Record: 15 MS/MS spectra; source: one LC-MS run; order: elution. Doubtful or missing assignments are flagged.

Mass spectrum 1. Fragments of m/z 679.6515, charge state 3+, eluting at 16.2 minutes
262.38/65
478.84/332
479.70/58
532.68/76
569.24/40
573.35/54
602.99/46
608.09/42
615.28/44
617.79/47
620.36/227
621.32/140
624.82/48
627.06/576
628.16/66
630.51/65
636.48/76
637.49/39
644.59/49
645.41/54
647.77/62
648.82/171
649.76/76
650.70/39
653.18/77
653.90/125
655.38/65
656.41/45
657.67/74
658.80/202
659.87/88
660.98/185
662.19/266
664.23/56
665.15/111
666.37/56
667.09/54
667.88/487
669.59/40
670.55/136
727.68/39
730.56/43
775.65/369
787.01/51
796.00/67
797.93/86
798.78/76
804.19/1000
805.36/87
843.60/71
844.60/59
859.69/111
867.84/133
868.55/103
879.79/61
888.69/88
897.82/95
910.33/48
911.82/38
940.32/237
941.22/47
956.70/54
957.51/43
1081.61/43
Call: GTGSQGPRGP(ox)P(ox)GP(ox)P(ox)GPQGESR
Estimated confidence: 0.70
Peak identities: 478.84: y9^2+ | 620.36: y12^2+ | 627.06: y19^3+ | 648.82: y13^2+ | 660.98: y20^3+ | 775.65: y15^2+ | 804.19: y16^2+ | 867.84: y17^2+ | 888.69: b19^2+ | 940.32: y19^2+ | 1081.61: b12

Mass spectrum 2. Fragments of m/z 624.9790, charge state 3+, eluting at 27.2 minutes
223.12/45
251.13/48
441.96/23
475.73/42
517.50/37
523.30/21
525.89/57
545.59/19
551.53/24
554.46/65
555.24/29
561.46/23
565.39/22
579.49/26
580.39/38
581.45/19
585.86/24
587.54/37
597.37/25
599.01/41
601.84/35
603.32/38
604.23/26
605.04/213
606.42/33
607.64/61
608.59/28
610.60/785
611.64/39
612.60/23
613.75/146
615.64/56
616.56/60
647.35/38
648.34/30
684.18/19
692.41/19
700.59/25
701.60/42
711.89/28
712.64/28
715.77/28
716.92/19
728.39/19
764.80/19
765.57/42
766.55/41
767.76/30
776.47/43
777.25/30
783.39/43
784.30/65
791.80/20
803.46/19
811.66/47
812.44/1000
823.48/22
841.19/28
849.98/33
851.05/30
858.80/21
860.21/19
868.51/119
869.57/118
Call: no confident match

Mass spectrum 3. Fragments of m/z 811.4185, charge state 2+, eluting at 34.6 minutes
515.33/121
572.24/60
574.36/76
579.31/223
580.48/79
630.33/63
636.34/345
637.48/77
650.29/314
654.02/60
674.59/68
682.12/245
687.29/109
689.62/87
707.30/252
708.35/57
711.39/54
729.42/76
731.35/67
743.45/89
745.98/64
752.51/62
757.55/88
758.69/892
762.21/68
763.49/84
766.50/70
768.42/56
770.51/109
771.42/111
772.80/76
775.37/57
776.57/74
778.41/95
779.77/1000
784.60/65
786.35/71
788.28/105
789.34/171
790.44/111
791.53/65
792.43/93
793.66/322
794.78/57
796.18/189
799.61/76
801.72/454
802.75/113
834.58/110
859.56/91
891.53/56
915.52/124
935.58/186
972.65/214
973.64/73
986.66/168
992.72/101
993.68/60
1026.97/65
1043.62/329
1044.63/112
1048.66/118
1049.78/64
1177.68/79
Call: MQK(cam)EITALAPSTM(ox)K
Estimated confidence: 0.60
Competing matches: MQKE(cam)ITALAPSTM(ox)K, 0.05
Localization is not certain.
Peak identities (top candidate): 574.36: b4 | 579.31: y5 | 580.48: y5 M+1 | 650.29: y6 | 682.12: y12^2+ | 687.29: b5 | 745.98: y13^2+ | 763.49: y7 | 770.51: b6-H2O | 771.42: b6-NH3 | 834.58: y8 | 859.56: b7 | 935.58: y9 | 972.65: b8 | 973.64: b8 M+1 | 1043.62: b9 | 1044.63: b9 M+1 | 1048.66: y10 | 1049.78: y10 M+1 | 1177.68: y11

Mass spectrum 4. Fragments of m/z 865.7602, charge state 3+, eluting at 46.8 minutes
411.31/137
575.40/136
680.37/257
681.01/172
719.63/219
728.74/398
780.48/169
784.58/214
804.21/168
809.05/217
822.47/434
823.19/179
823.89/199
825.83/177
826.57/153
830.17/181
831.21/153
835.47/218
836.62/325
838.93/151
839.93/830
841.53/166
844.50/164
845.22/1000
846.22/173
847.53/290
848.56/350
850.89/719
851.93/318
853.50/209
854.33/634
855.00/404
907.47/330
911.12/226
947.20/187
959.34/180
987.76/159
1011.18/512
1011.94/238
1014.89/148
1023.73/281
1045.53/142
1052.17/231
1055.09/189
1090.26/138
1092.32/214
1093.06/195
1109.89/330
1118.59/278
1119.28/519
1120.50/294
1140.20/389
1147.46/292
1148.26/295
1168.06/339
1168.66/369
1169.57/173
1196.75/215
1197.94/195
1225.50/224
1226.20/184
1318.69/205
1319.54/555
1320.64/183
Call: KVQH(cam)ELDEAEERADIAESQVNK
Estimated confidence: 0.20
Competing matches: KVQHELD(cam)EAEERADIAESQVNK, 0.20; KVQHE(cam)LDEAEERADIAESQVNK, 0.15; K(cam)VQHELDEAEERADIAESQVNK, 0.05
Localization is not certain.
Peak identities (top candidate): 575.40: y5 | 680.37: y12^2+ | 780.48: y14^2+ | 823.19: y21^3+ | 845.22: y15^2+ | 854.33: b14^2+ | 907.47: b7 | 911.12: b15^2+ | 959.34: y17^2+ | 1011.18: b17^2+ | 1023.73: y18^2+ | 1045.53: b18-H2O^2+ | 1118.59: b19^2+ | 1168.06: b20^2+

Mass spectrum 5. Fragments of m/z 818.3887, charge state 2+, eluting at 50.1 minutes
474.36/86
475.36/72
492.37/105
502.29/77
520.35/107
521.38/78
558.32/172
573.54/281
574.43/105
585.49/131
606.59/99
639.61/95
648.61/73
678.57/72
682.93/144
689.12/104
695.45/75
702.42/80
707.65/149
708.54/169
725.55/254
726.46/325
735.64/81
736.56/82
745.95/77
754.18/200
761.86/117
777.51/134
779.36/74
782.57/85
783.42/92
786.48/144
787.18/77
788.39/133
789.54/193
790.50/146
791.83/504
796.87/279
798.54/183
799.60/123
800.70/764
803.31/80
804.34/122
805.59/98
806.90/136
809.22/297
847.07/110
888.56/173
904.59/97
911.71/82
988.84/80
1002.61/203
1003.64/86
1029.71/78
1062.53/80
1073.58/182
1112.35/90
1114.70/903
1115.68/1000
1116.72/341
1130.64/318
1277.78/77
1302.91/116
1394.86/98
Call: unidentified

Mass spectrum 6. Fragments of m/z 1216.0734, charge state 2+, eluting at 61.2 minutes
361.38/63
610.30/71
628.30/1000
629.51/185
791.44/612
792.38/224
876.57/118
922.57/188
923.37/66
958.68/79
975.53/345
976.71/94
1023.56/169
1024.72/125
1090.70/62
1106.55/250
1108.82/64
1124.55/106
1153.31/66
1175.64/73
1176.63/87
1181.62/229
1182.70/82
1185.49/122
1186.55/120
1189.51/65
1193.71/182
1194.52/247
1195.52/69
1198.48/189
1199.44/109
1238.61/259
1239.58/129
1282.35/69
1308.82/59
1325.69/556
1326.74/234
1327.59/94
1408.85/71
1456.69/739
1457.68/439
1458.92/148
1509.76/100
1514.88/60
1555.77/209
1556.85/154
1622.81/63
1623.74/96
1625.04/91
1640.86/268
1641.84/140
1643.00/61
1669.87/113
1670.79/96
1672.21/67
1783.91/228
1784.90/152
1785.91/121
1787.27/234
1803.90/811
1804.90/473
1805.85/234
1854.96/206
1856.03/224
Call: (cam)-KDLYANNVMSGGTTMYPGIADR
Estimated confidence: 0.25
Competing matches: K(cam)DLYANNVMSGGTTMYPGIADR, 0.25; KD(cam)LYANNVMSGGTTMYPGIADR, 0.20
Localization is not certain.
Peak identities (top candidate): 361.38: y3 | 610.30: y6-H2O | 628.30: y6 | 791.44: y7 | 792.38: y7 M+1 | 876.57: b7 | 922.57: y8 | 923.37: y8 M+1 | 958.68: b8-NH3 | 975.53: b8 | 976.71: b8 M+1 | 1023.56: y9 | 1024.72: y9 M+1 | 1106.55: b9 | 1124.55: y10 | 1175.64: b10-H2O | 1176.63: b10-NH3 | 1181.62: y11 | 1182.70: y11 M+1 | 1193.71: b10 | 1238.61: y12 | 1239.58: y12 M+1 | 1325.69: y13 | 1326.74: y13 M+1 | 1408.85: b13 | 1456.69: y14 | 1457.68: y14 M+1 | 1509.76: b14 | 1555.77: y15 | 1556.85: y15 M+1 | 1622.81: b15-H2O | 1623.74: b15-NH3 | 1640.86: b15 | 1641.84: b15 M+1 | 1669.87: y16 | 1670.79: y16 M+1 | 1783.91: y17 | 1784.90: y17 M+1 | 1803.90: b16 | 1804.90: b16 M+1 | 1854.96: y18 | 1856.03: y18 M+1

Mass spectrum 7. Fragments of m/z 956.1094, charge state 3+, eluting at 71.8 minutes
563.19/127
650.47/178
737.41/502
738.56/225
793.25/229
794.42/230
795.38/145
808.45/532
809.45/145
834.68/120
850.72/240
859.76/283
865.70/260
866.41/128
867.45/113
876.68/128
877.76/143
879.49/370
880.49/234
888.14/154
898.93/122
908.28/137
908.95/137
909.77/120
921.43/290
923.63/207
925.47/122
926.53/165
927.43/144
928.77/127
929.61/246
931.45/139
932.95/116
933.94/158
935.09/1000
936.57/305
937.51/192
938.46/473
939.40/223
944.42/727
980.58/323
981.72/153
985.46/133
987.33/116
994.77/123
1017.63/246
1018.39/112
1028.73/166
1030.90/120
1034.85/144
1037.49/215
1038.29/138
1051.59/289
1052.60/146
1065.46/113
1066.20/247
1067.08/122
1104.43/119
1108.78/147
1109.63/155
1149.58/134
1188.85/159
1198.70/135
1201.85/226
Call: no peptide assigned

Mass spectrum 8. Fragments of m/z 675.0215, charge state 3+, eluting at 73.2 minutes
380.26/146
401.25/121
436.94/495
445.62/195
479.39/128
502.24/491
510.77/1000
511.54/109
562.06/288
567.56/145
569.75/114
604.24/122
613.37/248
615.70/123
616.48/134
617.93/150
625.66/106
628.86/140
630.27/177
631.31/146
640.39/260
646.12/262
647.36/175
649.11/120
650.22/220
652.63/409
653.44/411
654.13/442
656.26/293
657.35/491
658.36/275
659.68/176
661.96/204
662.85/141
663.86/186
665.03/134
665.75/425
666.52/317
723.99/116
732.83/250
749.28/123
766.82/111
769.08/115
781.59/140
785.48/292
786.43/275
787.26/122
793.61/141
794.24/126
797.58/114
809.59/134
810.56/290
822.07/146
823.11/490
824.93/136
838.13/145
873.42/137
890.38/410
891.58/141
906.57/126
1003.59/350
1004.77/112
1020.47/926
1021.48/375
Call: YK(carb)VLNASAIPEGQFIDSK
Estimated confidence: 0.15
Competing matches: (carb)-YKVLNASAIPEGQFIDSK, 0.15
Localization is not certain.
Peak identities (top candidate): 502.24: b9^2+ | 510.77: y9^2+ | 567.56: y10^2+ | 781.59: b14^2+ | 794.24: y7 | 838.13: b15^2+ | 873.42: b8-NH3 | 890.38: b8 | 1003.59: b9 | 1004.77: b9 M+1 | 1020.47: y9 | 1021.48: y9 M+1

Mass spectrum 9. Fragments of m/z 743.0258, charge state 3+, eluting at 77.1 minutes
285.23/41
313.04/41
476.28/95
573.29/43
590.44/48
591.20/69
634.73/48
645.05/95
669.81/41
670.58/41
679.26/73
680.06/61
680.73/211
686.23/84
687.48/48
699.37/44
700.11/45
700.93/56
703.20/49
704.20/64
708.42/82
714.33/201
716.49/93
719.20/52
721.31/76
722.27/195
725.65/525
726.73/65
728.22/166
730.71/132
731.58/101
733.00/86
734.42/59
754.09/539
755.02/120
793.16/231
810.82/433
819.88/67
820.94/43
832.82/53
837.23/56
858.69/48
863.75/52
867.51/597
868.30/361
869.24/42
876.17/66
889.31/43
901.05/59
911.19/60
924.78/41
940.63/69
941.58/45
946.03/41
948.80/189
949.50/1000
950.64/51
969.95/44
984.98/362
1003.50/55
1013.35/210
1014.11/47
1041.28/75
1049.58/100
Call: SN(deam)GAYNIFANDRESIENLAK
Estimated confidence: 0.40
Competing matches: SNGAYN(deam)IFANDRESIENLAK, 0.20; SNGAYNIFANDRESIEN(deam)LAK, 0.10; SNGAYNIFAN(deam)DRESIENLAK, 0.10
Localization is not certain.
Taxon: Mus musculus
Peak identities (top candidate): 476.28: b5-H2O | 591.20: b6-NH3 | 645.05: y11^2+ | 680.73: y12^2+ | 714.33: y19^3+ | 721.31: b7 | 754.09: y13^2+ | 810.82: y14^2+ | 867.51: y15^2+ | 948.80: b17^2+ or y16^2+ | 984.98: y17^2+ | 1013.35: y18^2+

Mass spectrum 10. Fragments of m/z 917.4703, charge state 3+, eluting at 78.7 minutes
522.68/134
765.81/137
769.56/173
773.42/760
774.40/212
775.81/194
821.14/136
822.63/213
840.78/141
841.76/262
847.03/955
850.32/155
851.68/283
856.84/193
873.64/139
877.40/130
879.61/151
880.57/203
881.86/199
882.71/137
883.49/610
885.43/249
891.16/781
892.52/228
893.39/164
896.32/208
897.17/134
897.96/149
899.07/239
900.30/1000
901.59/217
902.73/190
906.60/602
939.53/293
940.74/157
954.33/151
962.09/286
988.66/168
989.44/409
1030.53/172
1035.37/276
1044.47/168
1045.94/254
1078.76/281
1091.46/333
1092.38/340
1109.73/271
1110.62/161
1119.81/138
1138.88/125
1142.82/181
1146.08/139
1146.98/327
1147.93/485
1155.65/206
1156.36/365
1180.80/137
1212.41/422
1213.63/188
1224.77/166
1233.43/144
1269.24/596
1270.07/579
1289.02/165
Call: NVNIQNFHTSWK(cam)DGLGLC(cam)ALIHR
Estimated confidence: 0.55
Competing matches: NVNIQNFHTSWKD(cam)GLGLC(cam)ALIHR, 0.05; NVNIQNFH(cam)TSWKDGLGLC(cam)ALIHR, 0.05
Localization is not certain.
Peak identities (top candidate): 769.56: y6 | 892.52: y15^2+ | 906.60: b15^2+ | 939.53: y8 | 1091.46: y18^2+ | 1109.73: y10 | 1110.62: y10 M+1 | 1155.65: b10 or y19^2+ | 1212.41: y20^2+ | 1224.77: y11 | 1269.24: y21^2+ | 1289.02: b22^2+

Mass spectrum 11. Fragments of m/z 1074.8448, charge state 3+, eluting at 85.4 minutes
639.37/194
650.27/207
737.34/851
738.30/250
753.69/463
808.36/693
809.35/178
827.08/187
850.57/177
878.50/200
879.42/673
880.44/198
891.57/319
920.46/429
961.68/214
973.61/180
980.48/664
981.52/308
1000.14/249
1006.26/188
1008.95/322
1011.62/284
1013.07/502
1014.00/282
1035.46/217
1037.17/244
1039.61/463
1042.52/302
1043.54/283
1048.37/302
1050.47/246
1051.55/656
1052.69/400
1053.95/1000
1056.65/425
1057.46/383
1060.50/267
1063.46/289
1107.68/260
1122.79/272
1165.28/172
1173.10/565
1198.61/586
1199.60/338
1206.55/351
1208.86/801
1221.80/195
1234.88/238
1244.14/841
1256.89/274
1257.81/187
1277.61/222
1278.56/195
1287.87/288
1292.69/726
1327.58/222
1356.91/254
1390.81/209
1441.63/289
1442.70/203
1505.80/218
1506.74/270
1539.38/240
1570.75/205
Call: DIK(cam)EKLC(cam)YVALDFENEM(ox)ATAASSSSLEK
Estimated confidence: 0.20
Competing matches: DIKEK(cam)LC(cam)YVALDFENEM(ox)ATAASSSSLEK, 0.20; D(cam)IKEKLC(cam)YVALDFENEM(ox)ATAASSSSLEK, 0.15; DIKE(cam)KLC(cam)YVALDFENEM(ox)ATAASSSSLEK, 0.10
Localization is not certain.
Peak identities (top candidate): 639.37: b10^2+ | 650.27: y6 | 737.34: y7 | 738.30: y7 M+1 | 808.36: y8 | 809.35: y8 M+1 | 827.08: b13^2+ | 879.42: y9 | 880.44: y9 M+1 | 891.57: b14^2+ | 973.61: y18^2+ | 980.48: y10 | 981.52: y10 M+1 | 1008.95: y19^2+ | 1013.07: b16^2+ | 1051.55: y11 | 1052.69: y11 M+1 | 1107.68: b8 | 1198.61: y12 | 1199.60: y12 M+1 | 1206.55: b9 | 1277.61: b10 | 1278.56: b10 M+1 | 1327.58: y13 | 1390.81: b11 | 1441.63: y14 | 1442.70: y14 M+1 | 1505.80: b12 | 1570.75: y15

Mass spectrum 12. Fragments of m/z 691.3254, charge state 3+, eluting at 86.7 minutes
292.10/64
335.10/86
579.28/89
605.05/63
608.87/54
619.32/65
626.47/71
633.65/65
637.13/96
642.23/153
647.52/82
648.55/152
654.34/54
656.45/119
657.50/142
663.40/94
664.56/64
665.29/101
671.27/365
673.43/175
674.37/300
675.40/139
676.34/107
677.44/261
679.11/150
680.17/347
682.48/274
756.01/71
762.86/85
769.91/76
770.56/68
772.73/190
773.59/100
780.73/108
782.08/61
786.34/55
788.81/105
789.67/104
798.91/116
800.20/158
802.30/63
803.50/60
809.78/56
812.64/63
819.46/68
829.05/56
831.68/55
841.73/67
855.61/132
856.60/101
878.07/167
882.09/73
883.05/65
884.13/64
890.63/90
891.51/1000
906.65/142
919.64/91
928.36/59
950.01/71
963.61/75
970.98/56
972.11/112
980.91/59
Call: no peptide assigned

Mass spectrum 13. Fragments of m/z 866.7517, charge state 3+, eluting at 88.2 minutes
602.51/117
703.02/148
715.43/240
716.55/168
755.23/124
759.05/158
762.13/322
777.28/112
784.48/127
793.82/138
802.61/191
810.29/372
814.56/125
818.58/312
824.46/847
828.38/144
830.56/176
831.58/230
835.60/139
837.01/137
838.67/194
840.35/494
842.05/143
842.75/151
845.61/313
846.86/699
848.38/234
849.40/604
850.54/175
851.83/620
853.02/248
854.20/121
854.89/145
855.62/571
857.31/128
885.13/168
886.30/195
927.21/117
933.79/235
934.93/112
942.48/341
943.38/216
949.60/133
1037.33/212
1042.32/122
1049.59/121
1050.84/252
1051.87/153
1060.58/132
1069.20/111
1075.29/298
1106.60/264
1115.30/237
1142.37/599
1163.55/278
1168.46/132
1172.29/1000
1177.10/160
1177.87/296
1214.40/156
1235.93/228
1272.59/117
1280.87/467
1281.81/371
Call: not identified

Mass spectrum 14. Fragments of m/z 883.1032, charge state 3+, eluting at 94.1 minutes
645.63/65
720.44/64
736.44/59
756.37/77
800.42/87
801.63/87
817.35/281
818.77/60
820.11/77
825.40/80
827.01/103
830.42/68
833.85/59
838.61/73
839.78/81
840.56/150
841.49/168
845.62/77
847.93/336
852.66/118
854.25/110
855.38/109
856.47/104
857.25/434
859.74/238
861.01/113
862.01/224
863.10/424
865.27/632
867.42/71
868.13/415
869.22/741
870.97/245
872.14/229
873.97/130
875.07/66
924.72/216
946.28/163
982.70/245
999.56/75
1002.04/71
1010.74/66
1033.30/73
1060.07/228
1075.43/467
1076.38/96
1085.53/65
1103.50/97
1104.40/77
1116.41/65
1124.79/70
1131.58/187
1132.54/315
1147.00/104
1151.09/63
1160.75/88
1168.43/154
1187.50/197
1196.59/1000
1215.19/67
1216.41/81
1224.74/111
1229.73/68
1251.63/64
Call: (cam)-AKELWDTLYQLETDKFEFGEK
Estimated confidence: 0.15
Competing matches: AKE(cam)LWDTLYQLETDKFEFGEK, 0.10; AK(cam)ELWDTLYQLETDKFEFGEK, 0.10
Localization is not certain.
Peak identities (top candidate): 756.37: y6 | 800.42: b6 | 817.35: y13^2+ | 840.56: y20^3+ | 867.42: y7-NH3 | 924.72: y15^2+ | 999.56: y8 | 1075.43: y17^2+ or b17-H2O^2+ | 1131.58: y18^2+ | 1229.73: y10

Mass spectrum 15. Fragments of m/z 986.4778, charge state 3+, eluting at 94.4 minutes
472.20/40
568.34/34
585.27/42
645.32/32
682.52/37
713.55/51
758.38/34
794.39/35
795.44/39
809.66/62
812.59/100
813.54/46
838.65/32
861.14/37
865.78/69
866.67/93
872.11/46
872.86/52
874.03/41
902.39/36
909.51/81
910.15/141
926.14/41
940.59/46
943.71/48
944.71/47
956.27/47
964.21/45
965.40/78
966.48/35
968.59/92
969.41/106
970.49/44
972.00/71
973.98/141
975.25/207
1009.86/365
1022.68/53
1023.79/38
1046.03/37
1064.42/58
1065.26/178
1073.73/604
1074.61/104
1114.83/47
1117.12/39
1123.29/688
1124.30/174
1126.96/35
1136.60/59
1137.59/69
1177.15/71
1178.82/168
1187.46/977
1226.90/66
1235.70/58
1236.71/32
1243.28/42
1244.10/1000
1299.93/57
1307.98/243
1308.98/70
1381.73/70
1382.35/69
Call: N(deam)DLQLQVQAEAEGLADAEERC(cam)DQLIK
Estimated confidence: 0.60
Competing matches: NDLQ(deam)LQVQAEAEGLADAEERC(cam)DQLIK, 0.25
Localization is not certain.
Peak identities (top candidate): 472.20: b4 | 568.34: b5-NH3 | 585.27: b5 | 758.38: y6-H2O | 794.39: b7-H2O | 795.44: b7-NH3 | 812.59: b7 | 813.54: b7 M+1 | 909.51: y16^2+ | 973.98: y17^2+ | 1009.86: y18^2+ | 1073.73: y19^2+ | 1123.29: y20^2+ | 1187.46: y21^2+ | 1244.10: y22^2+ | 1307.98: y23^2+

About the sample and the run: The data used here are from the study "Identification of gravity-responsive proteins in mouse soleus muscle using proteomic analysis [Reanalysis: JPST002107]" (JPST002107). The biological material was derived from Mus musculus. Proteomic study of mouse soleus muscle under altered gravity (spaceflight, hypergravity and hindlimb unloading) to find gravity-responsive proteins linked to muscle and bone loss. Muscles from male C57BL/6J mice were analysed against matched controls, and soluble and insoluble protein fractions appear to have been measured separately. The digesting enzyme was trypsin. The mass spectrometer used for acquisition was LTQ Orbitrap Elite. Fragment m/z values are accurate only to about 0.5.